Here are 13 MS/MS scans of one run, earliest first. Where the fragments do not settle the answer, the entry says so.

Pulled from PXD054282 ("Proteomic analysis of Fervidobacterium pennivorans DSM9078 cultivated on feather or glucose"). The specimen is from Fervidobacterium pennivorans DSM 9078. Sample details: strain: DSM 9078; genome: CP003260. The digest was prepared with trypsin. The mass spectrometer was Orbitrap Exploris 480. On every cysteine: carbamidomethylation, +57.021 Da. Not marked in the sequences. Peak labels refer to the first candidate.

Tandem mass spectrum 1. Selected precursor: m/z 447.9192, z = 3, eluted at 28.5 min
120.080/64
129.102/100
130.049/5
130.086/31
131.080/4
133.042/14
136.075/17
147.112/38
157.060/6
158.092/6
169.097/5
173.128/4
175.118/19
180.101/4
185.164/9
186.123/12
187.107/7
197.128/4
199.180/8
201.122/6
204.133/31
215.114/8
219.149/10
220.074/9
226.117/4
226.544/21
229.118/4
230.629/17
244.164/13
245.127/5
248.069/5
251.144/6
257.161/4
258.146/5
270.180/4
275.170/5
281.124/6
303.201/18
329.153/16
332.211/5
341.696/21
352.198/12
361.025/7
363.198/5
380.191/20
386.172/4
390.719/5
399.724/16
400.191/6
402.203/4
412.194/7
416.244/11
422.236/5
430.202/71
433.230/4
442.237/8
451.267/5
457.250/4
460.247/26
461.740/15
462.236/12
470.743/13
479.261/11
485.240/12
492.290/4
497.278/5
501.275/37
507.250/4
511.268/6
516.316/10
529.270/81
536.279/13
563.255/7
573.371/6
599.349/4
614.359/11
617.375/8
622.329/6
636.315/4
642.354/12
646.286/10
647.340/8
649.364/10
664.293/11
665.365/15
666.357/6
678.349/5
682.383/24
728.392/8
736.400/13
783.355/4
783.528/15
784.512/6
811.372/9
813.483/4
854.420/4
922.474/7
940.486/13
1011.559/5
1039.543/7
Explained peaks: 147.112 [y1]; 204.133 [y2]; 303.201 [y3]; 516.316 [y6]; 813.483 [y9]; 329.153 [b3]; 430.202 [b4]; 529.270 [b5]; 642.354 [b6]; 363.198 [b7(2+)]; 442.237 [b9(2+)]; 940.486 [b10]; 470.743 [b10(2+)]; 1039.543 [b11]; 129.102 [y1-18]; 130.086 [y1-17]; 186.123 [y2-18]; 187.107 [y2-17]; 599.349 [y7-18]; 682.383 [y8-18]; 341.696 [y8-18(2+)]; 412.194 [b4-18]; 433.230 [b9-18(2+)]; 922.474 [b10-18]; 461.740 [b10-18(2+)]; 462.236 [b10-17(2+)]; 501.275 [a5]; 614.359 [a6]; 1011.559 [a11]
Proposed peptide: RGDTVIT[Dehydrated]TGGVVGK
Reliability: 50%
Other candidates: RGDTVITT[Dehydrated]GGVVGK - 40%
Localization is not certain.

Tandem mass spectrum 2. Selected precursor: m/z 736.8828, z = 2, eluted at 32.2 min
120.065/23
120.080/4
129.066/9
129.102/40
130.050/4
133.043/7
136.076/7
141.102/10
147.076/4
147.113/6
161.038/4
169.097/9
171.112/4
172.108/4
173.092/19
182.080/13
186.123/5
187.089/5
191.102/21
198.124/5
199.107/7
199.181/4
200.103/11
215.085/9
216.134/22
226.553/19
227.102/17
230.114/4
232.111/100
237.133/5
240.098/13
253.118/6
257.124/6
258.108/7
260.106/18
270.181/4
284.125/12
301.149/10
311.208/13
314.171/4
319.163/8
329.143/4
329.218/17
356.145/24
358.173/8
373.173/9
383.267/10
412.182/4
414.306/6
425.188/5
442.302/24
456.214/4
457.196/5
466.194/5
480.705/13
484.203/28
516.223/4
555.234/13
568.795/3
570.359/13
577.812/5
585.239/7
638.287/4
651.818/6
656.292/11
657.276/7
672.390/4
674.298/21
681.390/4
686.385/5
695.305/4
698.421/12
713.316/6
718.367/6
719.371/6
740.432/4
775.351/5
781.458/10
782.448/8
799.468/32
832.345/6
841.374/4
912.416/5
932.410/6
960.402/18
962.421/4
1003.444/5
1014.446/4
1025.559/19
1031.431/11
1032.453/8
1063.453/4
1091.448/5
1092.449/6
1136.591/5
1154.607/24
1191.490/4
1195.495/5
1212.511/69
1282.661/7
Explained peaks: 120.065 [y1]; 191.102 [y2]; 319.163 [y3]; 674.298 [y6]; 775.351 [y7]; 216.134 [b2]; 329.218 [b3]; 442.302 [b4]; 570.359 [b6]; 698.421 [b7]; 799.468 [b8]; 1025.559 [b10]; 1154.607 [b11]; 577.812 [b11(2+)]; 1282.661 [b12]; 173.092 [y2-18]; 301.149 [y3-18]; 656.292 [y6-18]; 657.276 [y6-17]; 1014.446 [y10-17]; 198.124 [b2-18]; 199.107 [b2-17]; 311.208 [b3-18]; 681.390 [b7-17]; 781.458 [b8-18]; 782.448 [b8-17]; 1136.591 [b11-18]; 568.795 [b11-18(2+)]; 414.306 [a4]; 257.124 [int GAQ]; 329.143 [int EQA]; 356.145 [int PEE]; 358.173 [int GAQT]; 457.196 [int TPEE]; 484.203 [int PEEQ]
Proposed peptide: SKLIGAQTPEEQAT
Reliability: 99%

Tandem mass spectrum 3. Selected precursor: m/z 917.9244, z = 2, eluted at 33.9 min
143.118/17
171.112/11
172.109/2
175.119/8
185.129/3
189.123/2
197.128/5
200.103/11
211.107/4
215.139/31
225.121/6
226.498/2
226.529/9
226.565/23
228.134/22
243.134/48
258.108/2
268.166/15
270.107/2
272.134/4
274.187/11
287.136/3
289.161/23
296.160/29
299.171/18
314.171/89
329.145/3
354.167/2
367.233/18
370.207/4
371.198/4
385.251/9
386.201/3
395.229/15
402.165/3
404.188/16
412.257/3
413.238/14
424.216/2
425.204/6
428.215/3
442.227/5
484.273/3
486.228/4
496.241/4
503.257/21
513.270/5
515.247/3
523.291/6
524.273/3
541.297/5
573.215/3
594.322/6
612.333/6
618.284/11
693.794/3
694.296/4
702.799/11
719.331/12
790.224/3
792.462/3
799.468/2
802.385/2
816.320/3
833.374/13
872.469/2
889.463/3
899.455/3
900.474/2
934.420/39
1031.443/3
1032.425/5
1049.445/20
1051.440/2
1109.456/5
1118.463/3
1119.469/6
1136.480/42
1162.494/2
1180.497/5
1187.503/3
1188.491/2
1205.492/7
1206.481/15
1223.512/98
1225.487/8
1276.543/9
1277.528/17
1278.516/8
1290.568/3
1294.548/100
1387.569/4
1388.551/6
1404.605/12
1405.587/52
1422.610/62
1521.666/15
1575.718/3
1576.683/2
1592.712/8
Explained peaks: 289.161 [y2]; 404.188 [y3]; 503.257 [y4]; 618.284 [y5]; 719.331 [y6]; 833.374 [y7]; 934.420 [y8]; 1049.445 [y9]; 1136.480 [y10]; 1223.512 [y11]; 1294.548 [y12]; 1422.610 [y13]; 1521.666 [y14]; 1592.712 [y15]; 243.134 [b2]; 314.171 [b3]; 413.238 [b4]; 541.297 [b5]; 612.333 [b6]; 272.134 [y2-17]; 486.228 [y4-17]; 1031.443 [y9-18]; 1032.425 [y9-17]; 1118.463 [y10-18]; 1205.492 [y11-18]; 1206.481 [y11-17]; 1276.543 [y12-18]; 1277.528 [y12-17]; 1404.605 [y13-18]; 1405.587 [y13-17]; 702.799 [y13-18(2+)]; 225.121 [b2-18]; 296.160 [b3-18]; 395.229 [b4-18]; 523.291 [b5-18]; 524.273 [b5-17]; 594.322 [b6-18]; 215.139 [a2]; 143.118 [int AV-28]; 171.112 [int AV]; 172.109 [int QA-28]; 185.129 [int LA]; 200.103 [int QA]; 228.134 [int VQ]; 287.136 [int QAS]; 299.171 [int AVQ]; 370.207 [int AVQA]; 386.201 [int VQAS]; 412.257 [int LAVQ]
Proposed peptide: ELAVQASSDTNTDVDRN
Reliability: 99%

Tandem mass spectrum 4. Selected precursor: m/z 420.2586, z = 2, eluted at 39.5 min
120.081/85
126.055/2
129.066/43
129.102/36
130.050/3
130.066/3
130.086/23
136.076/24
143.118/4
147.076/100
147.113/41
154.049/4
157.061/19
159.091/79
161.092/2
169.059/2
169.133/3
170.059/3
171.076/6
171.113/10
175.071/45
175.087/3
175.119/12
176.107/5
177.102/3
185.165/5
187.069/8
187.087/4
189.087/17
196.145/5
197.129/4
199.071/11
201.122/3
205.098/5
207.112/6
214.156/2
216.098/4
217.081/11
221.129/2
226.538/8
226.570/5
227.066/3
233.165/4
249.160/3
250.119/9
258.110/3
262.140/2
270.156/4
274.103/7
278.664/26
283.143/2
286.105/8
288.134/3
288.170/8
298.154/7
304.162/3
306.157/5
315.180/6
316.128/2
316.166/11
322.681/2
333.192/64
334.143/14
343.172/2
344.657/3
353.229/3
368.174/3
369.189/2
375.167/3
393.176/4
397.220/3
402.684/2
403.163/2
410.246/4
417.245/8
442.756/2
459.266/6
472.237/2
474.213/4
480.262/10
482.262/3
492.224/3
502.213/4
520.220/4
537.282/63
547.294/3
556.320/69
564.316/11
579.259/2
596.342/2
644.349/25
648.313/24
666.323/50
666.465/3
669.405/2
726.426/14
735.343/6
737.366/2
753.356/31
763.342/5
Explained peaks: 147.076 [y1]; 459.266 [y4]; 556.320 [y5]; 278.664 [y5(2+)]; 669.405 [y6]; 726.426 [y7]; 171.113 [b2]; 129.066 [y1-18]; 130.050 [y1-17]; 187.069 [y2-17]; 343.172 [y3-17]; 143.118 [a2]
Proposed peptide: LGLPVRGQ
Reliability: 98%

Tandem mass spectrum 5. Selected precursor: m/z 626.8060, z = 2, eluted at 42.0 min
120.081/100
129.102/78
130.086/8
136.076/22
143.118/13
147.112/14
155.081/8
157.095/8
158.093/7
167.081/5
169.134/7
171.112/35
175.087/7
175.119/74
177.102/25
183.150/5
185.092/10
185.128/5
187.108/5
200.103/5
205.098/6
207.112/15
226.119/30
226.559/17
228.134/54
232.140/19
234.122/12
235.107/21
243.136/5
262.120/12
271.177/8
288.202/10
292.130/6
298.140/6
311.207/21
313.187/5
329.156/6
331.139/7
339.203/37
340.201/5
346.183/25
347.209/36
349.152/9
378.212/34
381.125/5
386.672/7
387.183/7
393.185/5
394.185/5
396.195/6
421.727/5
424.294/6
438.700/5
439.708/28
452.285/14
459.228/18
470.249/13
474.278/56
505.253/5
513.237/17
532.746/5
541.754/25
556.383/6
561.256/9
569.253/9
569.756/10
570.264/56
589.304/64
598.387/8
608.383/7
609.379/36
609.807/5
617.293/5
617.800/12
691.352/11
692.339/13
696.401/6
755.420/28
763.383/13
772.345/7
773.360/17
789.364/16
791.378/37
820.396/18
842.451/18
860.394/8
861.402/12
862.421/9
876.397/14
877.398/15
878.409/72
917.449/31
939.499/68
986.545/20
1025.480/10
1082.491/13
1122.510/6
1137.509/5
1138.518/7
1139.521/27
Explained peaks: 175.119 [y1]; 232.140 [y2]; 346.183 [y3]; 474.278 [y4]; 589.304 [y5]; 791.378 [y6]; 396.195 [y6(2+)]; 878.409 [y7]; 439.708 [y7(2+)]; 1025.480 [y8]; 1082.491 [y9]; 541.754 [y9(2+)]; 1139.521 [y10]; 570.264 [y10(2+)]; 171.112 [b2]; 228.134 [b3]; 158.093 [y1-17]; 329.156 [y3-17]; 773.360 [y6-18]; 387.183 [y6-18(2+)]; 860.394 [y7-18]; 532.746 [y9-18(2+)]; 561.256 [y10-18(2+)]; 143.118 [a2]; 617.800 [parent-18(2+)]; 177.102 [int GF-28]; 205.098 [int GF]; 207.112 [int FS-28]; 235.107 [int FS]; 262.120 [int GGF]; 292.130 [int GFS]; 349.152 [int GGFS]; 120.081 [F immonium]
Proposed peptide: LGGFSW[Oxidation]DKNGR
Reliability: 90%

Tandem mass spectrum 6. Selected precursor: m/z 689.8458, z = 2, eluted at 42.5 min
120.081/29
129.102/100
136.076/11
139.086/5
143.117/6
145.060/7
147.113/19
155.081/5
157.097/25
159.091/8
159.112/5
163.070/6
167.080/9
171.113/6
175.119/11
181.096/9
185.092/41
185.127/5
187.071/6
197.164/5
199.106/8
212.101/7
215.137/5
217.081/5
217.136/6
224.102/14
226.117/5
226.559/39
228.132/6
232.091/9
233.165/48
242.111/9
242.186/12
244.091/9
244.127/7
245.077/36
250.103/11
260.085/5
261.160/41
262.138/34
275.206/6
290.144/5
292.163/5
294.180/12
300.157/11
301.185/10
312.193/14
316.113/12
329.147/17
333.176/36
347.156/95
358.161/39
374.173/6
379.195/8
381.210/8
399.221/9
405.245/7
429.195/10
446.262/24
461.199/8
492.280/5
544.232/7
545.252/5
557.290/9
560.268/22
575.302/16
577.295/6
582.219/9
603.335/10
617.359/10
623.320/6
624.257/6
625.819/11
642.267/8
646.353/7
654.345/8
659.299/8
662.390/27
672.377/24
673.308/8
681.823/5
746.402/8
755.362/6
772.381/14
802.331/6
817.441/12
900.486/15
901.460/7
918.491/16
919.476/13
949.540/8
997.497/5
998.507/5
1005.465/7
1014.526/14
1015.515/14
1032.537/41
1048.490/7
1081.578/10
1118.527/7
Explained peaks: 163.070 [y2]; 250.103 [y3]; 347.156 [y4]; 461.199 [y5]; 1118.527 [y11]; 261.160 [b2]; 617.359 [b5]; 746.402 [b6]; 817.441 [b7]; 918.491 [b8]; 1032.537 [b9]; 145.060 [y2-18]; 232.091 [y3-18]; 329.147 [y4-18]; 544.232 [y6-18]; 900.486 [b8-18]; 901.460 [b8-17]; 1014.526 [b9-18]; 1015.515 [b9-17]; 233.165 [a2]; 224.102 [int PSG-18]; 242.111 [int PSG]; 316.113 [int DEA]; 120.081 [F immonium]
Proposed peptide: IFLKDEATNPSGS
Reliability: 99%

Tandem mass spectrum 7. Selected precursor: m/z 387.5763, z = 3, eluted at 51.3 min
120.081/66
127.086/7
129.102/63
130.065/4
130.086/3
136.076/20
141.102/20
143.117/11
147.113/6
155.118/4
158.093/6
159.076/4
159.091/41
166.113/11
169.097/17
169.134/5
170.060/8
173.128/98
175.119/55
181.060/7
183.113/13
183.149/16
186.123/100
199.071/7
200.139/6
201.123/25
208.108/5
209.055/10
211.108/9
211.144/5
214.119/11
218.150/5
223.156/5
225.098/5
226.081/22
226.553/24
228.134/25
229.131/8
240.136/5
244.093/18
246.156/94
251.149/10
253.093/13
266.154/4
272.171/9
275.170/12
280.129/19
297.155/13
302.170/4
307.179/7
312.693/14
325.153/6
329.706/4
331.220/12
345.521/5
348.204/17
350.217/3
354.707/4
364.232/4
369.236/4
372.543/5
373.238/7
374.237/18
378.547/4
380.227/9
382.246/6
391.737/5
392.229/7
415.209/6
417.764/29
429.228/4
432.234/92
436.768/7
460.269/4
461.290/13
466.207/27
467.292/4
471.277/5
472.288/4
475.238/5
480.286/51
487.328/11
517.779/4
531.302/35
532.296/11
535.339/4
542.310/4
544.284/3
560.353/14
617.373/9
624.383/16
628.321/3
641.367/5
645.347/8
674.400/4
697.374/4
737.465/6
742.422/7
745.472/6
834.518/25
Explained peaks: 218.150 [y2]; 275.170 [y3]; 374.237 [y4]; 487.328 [y5]; 624.383 [y6]; 312.693 [y6(2+)]; 737.465 [y7]; 369.236 [y7(2+)]; 834.518 [y8]; 417.764 [y8(2+)]; 467.292 [y9(2+)]; 228.134 [b2]; 674.400 [b6]; 472.288 [b9(2+)]; 201.123 [y2-17]; 211.108 [b2-17]; 200.139 [a2]
Proposed peptide: INVPLHIVGKA
Reliability: 90%

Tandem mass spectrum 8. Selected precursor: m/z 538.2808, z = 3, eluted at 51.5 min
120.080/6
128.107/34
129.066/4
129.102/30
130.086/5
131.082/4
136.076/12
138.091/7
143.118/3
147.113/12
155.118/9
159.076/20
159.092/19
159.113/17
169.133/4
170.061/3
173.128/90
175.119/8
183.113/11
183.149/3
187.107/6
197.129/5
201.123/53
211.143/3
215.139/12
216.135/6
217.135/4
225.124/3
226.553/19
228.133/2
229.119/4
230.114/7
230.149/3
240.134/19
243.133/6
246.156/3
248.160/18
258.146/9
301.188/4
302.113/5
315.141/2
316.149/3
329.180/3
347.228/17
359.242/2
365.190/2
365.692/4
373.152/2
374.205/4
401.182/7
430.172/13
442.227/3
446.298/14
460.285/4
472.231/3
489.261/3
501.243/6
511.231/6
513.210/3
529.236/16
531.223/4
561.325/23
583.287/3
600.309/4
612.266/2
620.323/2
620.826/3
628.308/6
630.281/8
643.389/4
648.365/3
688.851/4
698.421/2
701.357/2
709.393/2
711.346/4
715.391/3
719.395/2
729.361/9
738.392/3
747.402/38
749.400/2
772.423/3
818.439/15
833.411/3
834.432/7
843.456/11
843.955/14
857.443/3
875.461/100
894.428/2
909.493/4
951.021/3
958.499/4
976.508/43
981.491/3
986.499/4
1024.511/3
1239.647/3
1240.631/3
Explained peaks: 175.119 [y1]; 246.156 [y2]; 359.242 [y3]; 460.285 [y4]; 561.325 [y5]; 648.365 [y6]; 719.395 [y7]; 749.400 [y14(2+)]; 894.428 [b8]; 711.346 [b14-17(2+)]; 159.076 [a2]
Proposed peptide: DALNHITEASTTLAR
Reliability: 75%

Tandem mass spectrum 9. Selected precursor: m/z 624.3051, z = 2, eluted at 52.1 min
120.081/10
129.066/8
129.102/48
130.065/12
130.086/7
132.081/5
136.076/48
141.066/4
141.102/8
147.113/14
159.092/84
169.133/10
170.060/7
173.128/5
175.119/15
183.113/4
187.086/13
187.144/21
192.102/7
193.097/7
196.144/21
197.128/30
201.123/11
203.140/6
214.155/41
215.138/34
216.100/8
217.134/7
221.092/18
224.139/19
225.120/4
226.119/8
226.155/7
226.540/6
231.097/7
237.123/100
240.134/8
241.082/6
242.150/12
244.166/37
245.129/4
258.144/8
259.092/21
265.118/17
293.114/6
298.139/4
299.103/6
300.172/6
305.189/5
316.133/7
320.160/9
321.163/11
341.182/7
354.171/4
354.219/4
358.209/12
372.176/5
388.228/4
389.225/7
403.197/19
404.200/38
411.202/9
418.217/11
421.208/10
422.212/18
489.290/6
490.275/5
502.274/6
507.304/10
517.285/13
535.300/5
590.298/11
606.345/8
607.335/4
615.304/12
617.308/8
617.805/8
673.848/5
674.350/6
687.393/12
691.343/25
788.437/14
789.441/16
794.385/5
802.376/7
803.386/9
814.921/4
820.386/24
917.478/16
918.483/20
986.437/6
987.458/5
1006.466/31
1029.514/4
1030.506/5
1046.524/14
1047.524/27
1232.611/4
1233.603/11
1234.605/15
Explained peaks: 147.113 [y1]; 244.166 [y2]; 358.209 [y3]; 590.298 [y5]; 691.343 [y6]; 820.386 [y7]; 1006.466 [y8]; 242.150 [b2]; 129.102 [y1-18]; 130.086 [y1-17]; 226.155 [y2-18]; 341.182 [y3-17]; 802.376 [y7-18]; 224.139 [b2-18]; 225.120 [b2-17]; 411.202 [b3-17]; 986.437 [b8-18]; 214.155 [a2]; 615.304 [parent-18(2+)]; 159.092 [W immonium]
Proposed peptide: QLWETTMNPK
Reliability: 99%

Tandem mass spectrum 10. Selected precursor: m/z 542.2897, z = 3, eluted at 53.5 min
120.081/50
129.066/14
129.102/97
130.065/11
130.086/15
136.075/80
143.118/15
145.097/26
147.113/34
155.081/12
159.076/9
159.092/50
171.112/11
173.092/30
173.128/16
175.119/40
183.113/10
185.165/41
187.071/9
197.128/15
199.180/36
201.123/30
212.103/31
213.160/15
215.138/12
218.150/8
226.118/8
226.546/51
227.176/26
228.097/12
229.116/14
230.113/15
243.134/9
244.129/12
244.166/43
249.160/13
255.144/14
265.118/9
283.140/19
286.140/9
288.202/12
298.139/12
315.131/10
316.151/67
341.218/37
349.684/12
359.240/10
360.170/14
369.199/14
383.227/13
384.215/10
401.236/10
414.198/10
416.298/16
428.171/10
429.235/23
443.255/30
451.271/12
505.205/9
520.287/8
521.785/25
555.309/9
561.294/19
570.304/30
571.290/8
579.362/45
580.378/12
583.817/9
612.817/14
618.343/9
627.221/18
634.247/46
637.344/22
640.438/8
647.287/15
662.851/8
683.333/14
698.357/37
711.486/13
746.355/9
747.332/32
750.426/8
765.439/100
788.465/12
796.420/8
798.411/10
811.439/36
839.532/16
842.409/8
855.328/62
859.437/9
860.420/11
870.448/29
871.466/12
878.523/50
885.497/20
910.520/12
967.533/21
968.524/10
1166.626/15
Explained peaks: 175.119 [y1]; 359.240 [y3]; 561.294 [y5]; 698.357 [y6]; 349.684 [y6(2+)]; 811.439 [y7]; 910.520 [y8]; 967.533 [y9]; 555.309 [y11(2+)]; 612.817 [y12(2+)]; 129.066 [b2]; 230.113 [b3]; 212.103 [b3-18]; 283.140 [b4-18]
Proposed peptide: GATAVDAAGVIHSDLAR isolated at M+1
Reliability: 90%

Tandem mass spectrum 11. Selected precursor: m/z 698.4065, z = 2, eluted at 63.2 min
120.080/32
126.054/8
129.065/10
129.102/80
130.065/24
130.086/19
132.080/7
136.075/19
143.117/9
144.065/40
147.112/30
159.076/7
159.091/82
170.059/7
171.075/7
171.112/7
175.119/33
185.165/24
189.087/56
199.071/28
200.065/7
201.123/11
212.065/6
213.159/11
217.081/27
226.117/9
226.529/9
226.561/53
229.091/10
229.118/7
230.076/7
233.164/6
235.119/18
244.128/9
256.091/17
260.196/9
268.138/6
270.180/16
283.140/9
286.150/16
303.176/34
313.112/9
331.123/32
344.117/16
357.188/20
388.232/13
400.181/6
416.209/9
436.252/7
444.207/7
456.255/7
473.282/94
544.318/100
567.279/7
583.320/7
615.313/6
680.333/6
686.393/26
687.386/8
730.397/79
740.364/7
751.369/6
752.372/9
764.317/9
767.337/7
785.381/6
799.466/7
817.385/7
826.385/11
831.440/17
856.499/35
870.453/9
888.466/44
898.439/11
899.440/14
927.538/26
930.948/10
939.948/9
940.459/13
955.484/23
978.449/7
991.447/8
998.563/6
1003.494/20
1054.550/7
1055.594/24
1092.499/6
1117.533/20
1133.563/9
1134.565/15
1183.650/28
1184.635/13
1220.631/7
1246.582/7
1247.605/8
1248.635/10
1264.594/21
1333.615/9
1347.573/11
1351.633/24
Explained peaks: 175.119 [y1]; 686.393 [y8]; 856.499 [y10]; 927.538 [y11]; 998.563 [y12]; 1055.594 [y13]; 1183.650 [y15]; 213.159 [b2]; 270.180 [b3]; 357.188 [y4-17]; 185.165 [a2]
Proposed peptide: VIGAGAAGLGAAIGAAR
Reliability: 90%

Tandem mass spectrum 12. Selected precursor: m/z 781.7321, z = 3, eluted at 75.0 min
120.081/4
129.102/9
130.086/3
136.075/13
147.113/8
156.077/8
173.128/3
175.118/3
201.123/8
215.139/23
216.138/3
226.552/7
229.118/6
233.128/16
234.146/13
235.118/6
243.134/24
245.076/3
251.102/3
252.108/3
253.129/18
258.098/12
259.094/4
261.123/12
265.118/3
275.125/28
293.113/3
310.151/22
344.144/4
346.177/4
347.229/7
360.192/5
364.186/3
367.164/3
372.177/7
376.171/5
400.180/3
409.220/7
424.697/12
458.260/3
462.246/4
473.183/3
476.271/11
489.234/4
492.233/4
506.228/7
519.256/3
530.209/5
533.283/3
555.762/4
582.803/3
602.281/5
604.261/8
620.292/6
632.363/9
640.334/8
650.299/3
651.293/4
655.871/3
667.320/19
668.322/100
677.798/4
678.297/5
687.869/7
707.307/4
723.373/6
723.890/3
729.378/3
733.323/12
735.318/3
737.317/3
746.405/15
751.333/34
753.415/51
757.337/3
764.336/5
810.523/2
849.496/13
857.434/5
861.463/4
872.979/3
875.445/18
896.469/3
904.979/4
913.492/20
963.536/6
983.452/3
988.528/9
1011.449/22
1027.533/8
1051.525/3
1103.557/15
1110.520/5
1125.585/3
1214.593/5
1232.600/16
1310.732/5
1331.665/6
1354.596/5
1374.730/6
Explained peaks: 175.118 [y1]; 913.492 [y8]; 1027.533 [y9]; 582.803 [y10(2+)]; 1374.730 [y12]; 687.869 [y12(2+)]; 861.463 [y15(2+)]; 904.979 [y16(2+)]; 243.134 [b2]; 372.177 [b3]; 849.496 [y8-64]; 896.469 [y8-17]; 963.536 [y9-64]; 1310.732 [y12-64]; 655.871 [y12-64(2+)]; 872.979 [y16-64(2+)]; 604.261 [b5-18]; 215.139 [a2]; 136.075 [Y immonium]
Proposed peptide: LEEYSYLAPLHNPPNIM[Oxidation]GIR
Reliability: 80%
Other candidates: LEEYSYLAPLHNP[Oxidation]PNIMGIR - 10%; LEEYSYLAPLHNPP[Oxidation]NIMGIR - 10%
Localization is not certain.

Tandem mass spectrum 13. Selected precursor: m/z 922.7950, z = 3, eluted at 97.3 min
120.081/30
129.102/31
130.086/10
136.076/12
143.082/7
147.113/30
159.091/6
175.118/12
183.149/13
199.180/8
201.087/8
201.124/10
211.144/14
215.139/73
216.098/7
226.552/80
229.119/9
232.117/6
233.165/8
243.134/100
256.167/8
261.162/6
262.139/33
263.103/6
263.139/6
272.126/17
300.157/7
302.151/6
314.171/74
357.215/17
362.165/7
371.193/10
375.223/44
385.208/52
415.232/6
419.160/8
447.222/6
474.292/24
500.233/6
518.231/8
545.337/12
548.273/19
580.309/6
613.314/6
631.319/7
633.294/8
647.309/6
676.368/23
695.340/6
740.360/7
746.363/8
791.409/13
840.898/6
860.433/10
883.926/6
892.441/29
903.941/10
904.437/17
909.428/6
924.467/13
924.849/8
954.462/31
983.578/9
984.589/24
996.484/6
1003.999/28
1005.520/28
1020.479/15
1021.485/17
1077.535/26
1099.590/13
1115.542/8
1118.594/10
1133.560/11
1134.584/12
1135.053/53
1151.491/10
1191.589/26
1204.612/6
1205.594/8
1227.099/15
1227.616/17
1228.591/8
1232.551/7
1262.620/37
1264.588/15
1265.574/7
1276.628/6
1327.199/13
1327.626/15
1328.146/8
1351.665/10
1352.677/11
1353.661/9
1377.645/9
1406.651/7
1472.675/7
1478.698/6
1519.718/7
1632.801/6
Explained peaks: 147.113 [y1]; 262.139 [y2]; 375.223 [y3]; 474.292 [y4]; 1276.628 [y11]; 860.433 [y15(2+)]; 903.941 [y16(2+)]; 954.462 [y17(2+)]; 1003.999 [y18(2+)]; 1077.535 [y19(2+)]; 1135.053 [y20(2+)]; 1191.589 [y21(2+)]; 1227.099 [y22(2+)]; 1262.620 [y23(2+)]; 243.134 [b2]; 314.171 [b3]; 385.208 [b4]; 613.314 [b6]; 1205.594 [b12]; 129.102 [y1-18]; 130.086 [y1-17]; 357.215 [y3-18]; 215.139 [a2]; 143.082 [int AA]; 201.087 [int EA]; 201.124 [int VT]; 229.119 [int ID]; 256.167 [int AAI]; 263.103 [int DF]; 272.126 [int EAA]; 300.157 [int AID]; 371.193 [int AAID]; 447.222 [int AIDF]; 120.081 [F immonium]; 904.437 [y16(2+) 13C]
Proposed peptide: IEAAIDFVTSTGRECLIT[Dehydrated]DM[Oxidation]AVLDK
Reliability: 40%
Other candidates: IEAAIDFVTSTGRECLITD[Dehydrated]M[Oxidation]AVLDK - 25%; IEAAIDFVTST[Dehydrated]GRECLITDM[Oxidation]AVLDK - 15%; IEAAIDFVTSTGRE[Dehydrated]CLITDM[Oxidation]AVLDK - 5%
Localization is not certain.